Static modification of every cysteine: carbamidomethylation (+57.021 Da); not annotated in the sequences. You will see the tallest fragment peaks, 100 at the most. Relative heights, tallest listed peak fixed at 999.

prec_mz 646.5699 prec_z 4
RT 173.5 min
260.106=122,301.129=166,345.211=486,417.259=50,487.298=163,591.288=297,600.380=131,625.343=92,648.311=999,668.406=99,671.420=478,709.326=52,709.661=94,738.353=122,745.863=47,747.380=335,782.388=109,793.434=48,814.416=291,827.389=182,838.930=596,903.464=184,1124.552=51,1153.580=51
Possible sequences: {"RLFPNADFYHASAYHFMGIPTK": "90%"}
Calculated monoisotopic mass: 2582.2529 Da
Intensity explained: 25%
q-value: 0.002
Protein: Citrate synthase (prpC, Q88KF5)
Position in protein: 306-327
Species: Pseudomonas putida
Precursor neutral mass: 2582.250 Da
Order taken from the database: R1-F3, P4-D7, F8-Y9, H10-A13, F16-G18, P20-K22
Peak identities:
ion	m/z
y3	345.21
y7	793.43
b3	417.26
b7	814.42
b9	1124.55
b13 2+	745.86
b14 2+	827.39
b18 3+	709.33
b18 3+ M+1	709.66

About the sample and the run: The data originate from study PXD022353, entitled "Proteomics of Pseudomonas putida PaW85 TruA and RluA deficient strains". The material is from Pseudomonas putida KT2440. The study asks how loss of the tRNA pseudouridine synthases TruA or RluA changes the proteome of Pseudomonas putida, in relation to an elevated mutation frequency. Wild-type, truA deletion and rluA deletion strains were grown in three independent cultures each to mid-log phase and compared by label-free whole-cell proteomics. Experimental condition: strain: PaW85 (KT2440 isogenic); material: whole cells; genotype: wild type; medium: M9 glucose + casamino acids; time: mid-log phase. Cleaved with trypsin. Spectra from LTQ Orbitrap XL.